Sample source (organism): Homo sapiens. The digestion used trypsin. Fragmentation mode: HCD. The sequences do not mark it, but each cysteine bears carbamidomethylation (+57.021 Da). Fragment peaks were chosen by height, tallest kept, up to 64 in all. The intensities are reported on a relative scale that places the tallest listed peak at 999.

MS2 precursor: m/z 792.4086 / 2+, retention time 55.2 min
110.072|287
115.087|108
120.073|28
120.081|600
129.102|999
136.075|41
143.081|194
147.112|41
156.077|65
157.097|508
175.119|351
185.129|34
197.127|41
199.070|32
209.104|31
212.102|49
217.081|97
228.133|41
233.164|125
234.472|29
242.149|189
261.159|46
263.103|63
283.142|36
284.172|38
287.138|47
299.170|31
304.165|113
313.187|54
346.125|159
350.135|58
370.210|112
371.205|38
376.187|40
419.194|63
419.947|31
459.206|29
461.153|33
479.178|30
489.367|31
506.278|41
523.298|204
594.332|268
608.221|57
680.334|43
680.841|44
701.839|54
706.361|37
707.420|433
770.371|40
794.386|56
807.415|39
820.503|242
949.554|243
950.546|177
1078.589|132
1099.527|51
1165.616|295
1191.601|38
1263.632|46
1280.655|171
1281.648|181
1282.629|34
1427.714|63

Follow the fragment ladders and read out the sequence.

The 2+ precursor ion, m/z 792.4086, has neutral mass 1582.803 Da.

For the y series, read from the C-terminus and start from water plus a proton (19.018):
y1 175.119: +156.101 = R
y? 523.298: +348.179 = residues left unassigned
y? 594.332: +71.034 = A
y? 707.420: +113.088 = L/I
y? 820.503: +113.083 = L/I
y? 949.554: +129.051 = E
y? 1078.589: +129.035 = E
y? 1165.616: +87.027 = S
y? 1280.655: +115.039 = D
y? 1427.714: +147.059 = F
MH+ minus the last y ion: 156.10 = a mass that would fit R, or G + V

The b series is read from the N-terminus and starts from a proton (1.007):
b? 157.097: +156.090 = a mass that would fit R, or G + V
b? 304.165: +147.068 = F
b? 419.194: +115.029 = D

These singly charged ions give only part of the sequence: [156.090 Da]FDSEELLA[348.179 Da]R. Mass does not tell L from I, so L stands for either.

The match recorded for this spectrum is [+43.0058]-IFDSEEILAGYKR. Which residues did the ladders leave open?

[+43.0058]-I accounts for the 156.090 gap (calc. 156.090).
GYK accounts for the 348.179 gap (calc. 348.180).
Calculated mass 1582.799 Da; observed 1582.803 Da.

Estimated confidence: 99%
Labelled peaks:
  175.119 y1
  523.298 y4
  594.332 y5
  707.420 y6
  820.503 y7
  949.554 y8
  1078.589 y9
  1165.616 y10
  1280.655 y11
  1427.714 y12
  157.097 b1
  304.165 b2
  419.194 b3
  1263.632 y11-NH3
  129.102 a1
  185.129 internal-LA
  199.070 internal-SE-H2O
  217.081 internal-SE
  242.149 internal-LAG
  263.103 internal-FD
  346.125 internal-SEE
  350.135 internal-FDS
  459.206 internal-SEEI
  461.153 internal-DSEE
  479.178 internal-FDSE
  120.081 imm. F
  136.075 imm. Y
  1281.648 y11 isotope